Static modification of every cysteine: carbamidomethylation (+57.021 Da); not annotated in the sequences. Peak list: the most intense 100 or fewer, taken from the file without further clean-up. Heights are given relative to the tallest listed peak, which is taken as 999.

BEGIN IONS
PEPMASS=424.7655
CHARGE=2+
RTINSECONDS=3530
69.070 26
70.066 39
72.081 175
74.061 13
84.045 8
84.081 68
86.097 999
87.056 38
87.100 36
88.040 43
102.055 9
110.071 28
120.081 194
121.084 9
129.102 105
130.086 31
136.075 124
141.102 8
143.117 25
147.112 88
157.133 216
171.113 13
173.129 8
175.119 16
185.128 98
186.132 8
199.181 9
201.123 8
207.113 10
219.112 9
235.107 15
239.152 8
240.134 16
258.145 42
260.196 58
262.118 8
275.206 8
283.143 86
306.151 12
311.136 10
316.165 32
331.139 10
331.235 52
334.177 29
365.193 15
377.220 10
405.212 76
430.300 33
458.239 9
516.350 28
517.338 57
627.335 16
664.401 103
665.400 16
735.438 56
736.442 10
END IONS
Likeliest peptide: LAFSVAIK, probability 99%
Modified residues: none; Error: -0.3 ppm; Share of listed intensity explained: 82%; Bond coverage: 7 of 7; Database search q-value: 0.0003; From protein: ABC transporter ATP-binding protein (rgpDc, O82876); Residues: 160-167; Stretches of unproven order: none
What each peak is:
147.112	y1
260.196	y2
331.235	y3
430.300	y4
517.338	y5
664.401	y6
735.438	y7
185.128	b2
129.102	y1-H2O
130.086	y1-NH3
157.133	a2
143.117	internal VA-CO
171.113	internal VA
207.113	internal FS-CO
219.112	internal AF
235.107	internal FS
240.134	internal SVA-H2O
258.145	internal SVA
316.165	internal FSV-H2O
334.177	internal FSV
405.212	internal AFSV
72.081	Imm-V
84.081	Imm-K-NH3
86.097	Imm-L/I
120.081	Imm-F
87.100	Imm-L/I isotope
121.084	Imm-F isotope
186.132	b2 isotope
665.400	y6 isotope
736.442	y7 isotope

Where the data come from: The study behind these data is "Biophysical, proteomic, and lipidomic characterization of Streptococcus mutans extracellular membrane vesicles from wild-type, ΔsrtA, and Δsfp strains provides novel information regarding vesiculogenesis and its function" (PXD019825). The sample is from Streptococcus mutans serotype C. Conditions of this sample: material: cytoplasmic membrane; medium: Terleckyj defined medium; genotype: srtA deletion. The proteins had been digested by trypsin. Instrument | Q Exactive HF.